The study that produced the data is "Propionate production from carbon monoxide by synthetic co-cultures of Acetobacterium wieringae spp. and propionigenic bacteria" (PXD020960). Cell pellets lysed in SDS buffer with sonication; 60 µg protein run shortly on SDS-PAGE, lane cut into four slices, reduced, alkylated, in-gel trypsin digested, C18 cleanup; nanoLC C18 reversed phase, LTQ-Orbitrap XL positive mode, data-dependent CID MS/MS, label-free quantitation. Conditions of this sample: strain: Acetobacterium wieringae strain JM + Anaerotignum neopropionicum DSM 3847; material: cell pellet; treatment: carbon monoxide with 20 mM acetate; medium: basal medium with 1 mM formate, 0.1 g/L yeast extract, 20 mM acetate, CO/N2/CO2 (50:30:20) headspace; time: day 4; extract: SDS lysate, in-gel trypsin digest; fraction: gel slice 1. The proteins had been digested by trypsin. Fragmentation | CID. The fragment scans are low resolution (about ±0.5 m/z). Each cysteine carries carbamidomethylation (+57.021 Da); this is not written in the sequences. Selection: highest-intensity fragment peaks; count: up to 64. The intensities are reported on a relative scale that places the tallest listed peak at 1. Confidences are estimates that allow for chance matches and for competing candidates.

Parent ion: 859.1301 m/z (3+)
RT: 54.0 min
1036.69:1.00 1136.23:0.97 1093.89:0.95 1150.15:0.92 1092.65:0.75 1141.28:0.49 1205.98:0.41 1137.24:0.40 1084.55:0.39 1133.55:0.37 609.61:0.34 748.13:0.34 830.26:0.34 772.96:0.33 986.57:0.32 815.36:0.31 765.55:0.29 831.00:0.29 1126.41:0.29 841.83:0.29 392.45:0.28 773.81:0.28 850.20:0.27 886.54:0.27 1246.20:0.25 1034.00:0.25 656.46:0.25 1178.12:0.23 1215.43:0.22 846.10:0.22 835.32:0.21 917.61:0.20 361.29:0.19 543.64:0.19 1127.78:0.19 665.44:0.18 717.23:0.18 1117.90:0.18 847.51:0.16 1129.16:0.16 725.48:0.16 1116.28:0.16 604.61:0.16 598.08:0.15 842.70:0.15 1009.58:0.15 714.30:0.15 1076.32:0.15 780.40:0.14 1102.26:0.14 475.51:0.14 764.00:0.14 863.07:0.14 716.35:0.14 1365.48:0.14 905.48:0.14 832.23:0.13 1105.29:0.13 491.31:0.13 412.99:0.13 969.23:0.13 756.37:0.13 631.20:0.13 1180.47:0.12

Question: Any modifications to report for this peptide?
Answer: No reportable modification.

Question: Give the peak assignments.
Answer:
392.45,y(4)
491.31,y(5)
604.61,y(6)
917.61,y(9)
1133.55,y(11)
831.00,y(15)++
1036.69,y(19)++
1093.89,y(20)++
1150.15,y(21)++
665.44,b(11)++
765.55,b(13)++
830.26,b(14)++
886.54,b(15)++
986.57,b(17)++
1092.65,b(19)++
1136.23,b(20)++
1215.43,b(22)++
656.46,b(11)-H2O++
756.37,b(13)-H2O++
1034.00,b(18)-H2O++

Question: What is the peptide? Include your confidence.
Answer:
1. YIINPNEAEREISELSLIVSGTK - almost certain

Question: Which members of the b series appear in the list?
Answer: b11, b13, b14, b15, b17, b19, b20 and b22.

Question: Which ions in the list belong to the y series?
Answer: y4, y5, y6, y9, y11, y15, y19, y20 and y21.